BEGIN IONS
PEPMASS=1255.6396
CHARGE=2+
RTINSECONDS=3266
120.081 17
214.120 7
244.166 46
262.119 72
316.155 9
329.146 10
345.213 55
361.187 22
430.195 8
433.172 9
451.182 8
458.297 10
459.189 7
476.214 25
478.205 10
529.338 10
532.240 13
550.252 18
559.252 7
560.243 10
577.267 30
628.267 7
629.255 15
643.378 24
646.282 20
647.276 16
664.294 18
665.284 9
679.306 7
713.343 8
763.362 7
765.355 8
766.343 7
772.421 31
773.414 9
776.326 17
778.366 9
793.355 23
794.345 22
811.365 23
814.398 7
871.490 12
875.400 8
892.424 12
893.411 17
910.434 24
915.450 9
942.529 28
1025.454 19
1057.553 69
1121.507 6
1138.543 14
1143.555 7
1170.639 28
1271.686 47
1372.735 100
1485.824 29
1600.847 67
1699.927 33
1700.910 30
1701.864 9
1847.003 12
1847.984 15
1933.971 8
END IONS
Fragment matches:
ion	m/z
imm F	120.08
int NV	214.12
y2	244.17
b2	262.12
int NVD	329.15
y3	345.21
b3	361.19
int NVDT	430.20
int DTSF	451.18
y4	458.30
b4-NH3	459.19
b4	476.21
y5	529.34
b5-H2O	559.25
b5	577.27
y6	643.38
b6-H2O	646.28
b6	664.29
y7	772.42
b7-H2O	793.36
b7	811.37
y8	871.49
b8-H2O	892.42
b8-NH3	893.41
b8	910.43
y9	942.53
b9	1025.45
y10	1057.55
b10-NH3	1121.51
b10	1138.54
y11	1170.64
y12	1271.69
y13	1372.74
y14	1485.82
y15	1600.85
y16	1699.93
Proposed peptide: FNVDTSFVDITTIDAVENAITPK (0.98)
Intensity explained: 76%
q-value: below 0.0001
Source protein: Cystathionine gamma-lyase (Celly_3025, F0RCW0)
Protein positions: 122-144
Protein's organism: Cellulophaga lytica

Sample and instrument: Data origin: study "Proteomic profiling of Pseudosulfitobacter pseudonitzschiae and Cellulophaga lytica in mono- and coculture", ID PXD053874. Species in the dataset: Cellulophaga lytica and Pseudosulfitobacter pseudonitzschiae. The proteins had been digested by trypsin. Instrument: Orbitrap Exploris 480 (fragmentation by HCD).